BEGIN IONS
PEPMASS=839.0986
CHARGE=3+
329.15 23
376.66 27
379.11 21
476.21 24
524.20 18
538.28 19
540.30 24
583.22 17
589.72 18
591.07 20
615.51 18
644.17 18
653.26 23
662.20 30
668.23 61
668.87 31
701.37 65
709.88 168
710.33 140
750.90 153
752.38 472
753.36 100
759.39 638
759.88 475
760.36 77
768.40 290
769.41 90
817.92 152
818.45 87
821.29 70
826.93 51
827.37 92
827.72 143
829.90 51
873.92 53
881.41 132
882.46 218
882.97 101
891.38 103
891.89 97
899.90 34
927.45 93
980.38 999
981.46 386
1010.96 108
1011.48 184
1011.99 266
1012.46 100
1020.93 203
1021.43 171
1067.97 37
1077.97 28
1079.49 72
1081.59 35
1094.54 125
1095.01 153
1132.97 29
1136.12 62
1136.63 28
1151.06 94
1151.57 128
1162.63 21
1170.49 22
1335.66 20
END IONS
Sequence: MLVINFPHNPTATVVEPDFFAR, 90%
Formula: C117H175N29O31S | Monoisotopic mass: 2514.2730 Da | Error: +0.4 ppm | Intensity explained: 48% | Backbone bonds with an ion: 6 of 21 | Precursor neutral mass: 2514.274 Da | Residues the ladder does not order: M1-A12, P17-D18, F19-R22
Ions assigned: {"y8": 980.38, "b14-H2O(2+)": 759.39, "y6": 752.38, "y8+i": 981.46, "b14(2+)": 768.40, "b16(2+)": 882.46, "b13-H2O(2+)": 709.88, "b15(2+)": 817.92, "y7": 881.41, "y6+i": 753.36, "y9": 1079.49, "b6-NH3": 701.37, "y6(2+)": 376.66, "y4": 540.30, "b12": 1335.66}

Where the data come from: Recorded for this sample: organism: Sulfobacillus thermosulfidooxidans; strain: DSM 9293; genome: GCF_900176145.1; material: planktonic cells. Peptides were produced with trypsin as the protease. What were the spectra measured on? LTQ Orbitrap Elite. Fragment masses are of low resolution, good to about 0.5 m/z.